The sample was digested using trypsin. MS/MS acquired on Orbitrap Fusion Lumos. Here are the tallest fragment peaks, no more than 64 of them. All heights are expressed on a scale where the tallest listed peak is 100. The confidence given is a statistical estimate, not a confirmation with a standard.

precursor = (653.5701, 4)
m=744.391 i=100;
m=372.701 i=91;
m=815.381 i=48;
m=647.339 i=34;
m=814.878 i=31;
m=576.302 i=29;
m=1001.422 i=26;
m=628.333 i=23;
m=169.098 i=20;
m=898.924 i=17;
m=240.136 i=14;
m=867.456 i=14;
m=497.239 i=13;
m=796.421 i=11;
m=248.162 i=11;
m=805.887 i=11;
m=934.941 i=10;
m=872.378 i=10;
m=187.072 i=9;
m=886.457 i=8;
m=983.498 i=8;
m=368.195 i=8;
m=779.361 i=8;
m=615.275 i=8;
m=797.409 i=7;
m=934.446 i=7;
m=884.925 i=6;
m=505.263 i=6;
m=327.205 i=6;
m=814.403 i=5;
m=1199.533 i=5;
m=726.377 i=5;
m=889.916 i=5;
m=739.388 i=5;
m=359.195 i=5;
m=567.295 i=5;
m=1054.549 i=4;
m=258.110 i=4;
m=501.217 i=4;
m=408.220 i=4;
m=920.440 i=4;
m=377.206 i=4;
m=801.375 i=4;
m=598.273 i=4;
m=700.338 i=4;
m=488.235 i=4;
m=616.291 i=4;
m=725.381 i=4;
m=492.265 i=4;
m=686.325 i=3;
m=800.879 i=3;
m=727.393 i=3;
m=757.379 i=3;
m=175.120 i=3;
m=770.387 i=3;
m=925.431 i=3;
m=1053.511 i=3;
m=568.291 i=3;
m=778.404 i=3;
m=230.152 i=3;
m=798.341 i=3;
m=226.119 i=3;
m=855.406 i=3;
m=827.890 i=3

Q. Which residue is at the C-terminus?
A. K (lysine).

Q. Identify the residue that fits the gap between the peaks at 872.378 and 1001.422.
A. A residue mass of 129.043, that of glutamate (E), matches the observed gap of 129.044.

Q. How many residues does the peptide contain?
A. 26 residues.

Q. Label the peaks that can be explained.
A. 248.162 y2, 377.206 y3, 505.263 y4, 576.302 y5, 647.339 y6, 744.391 y7, 372.701 y7^2+, 408.220 y8^2+, 886.457 y9, 492.265 y10^2+, 1054.549 y11, 187.072 b2, 615.275 b6, 872.378 b9, 1001.422 b10, 501.217 b10^2+, 1199.533 b12, 779.361 b15^2+, 814.878 b16^2+, 898.924 b18^2+, 934.446 b19^2+, 230.152 y2-H2O, 359.195 y3-H2O, 488.235 y4-NH3, 726.377 y7-H2O, 798.341 b8-NH3, 889.916 b18-H2O^2+, 925.431 b19-H2O^2+, 169.098 internal-AP, 240.136 internal-APA, 258.110 internal-QE, 327.205 internal-PTK, 368.195 internal-PAAQ, 497.239 internal-PAAQE, 628.333 internal-PTKTEA, 815.381 b16^2+ isotope, 934.941 b19^2+ isotope

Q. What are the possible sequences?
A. ADDKGQEAGEPTKTEAPAAPAAQETK (99%)

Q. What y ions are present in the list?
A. y2, y3, y4, y5, y6, y7, y8, y9, y10 and y11.

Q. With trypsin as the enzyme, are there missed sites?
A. 2 left uncut: after K4 and K13.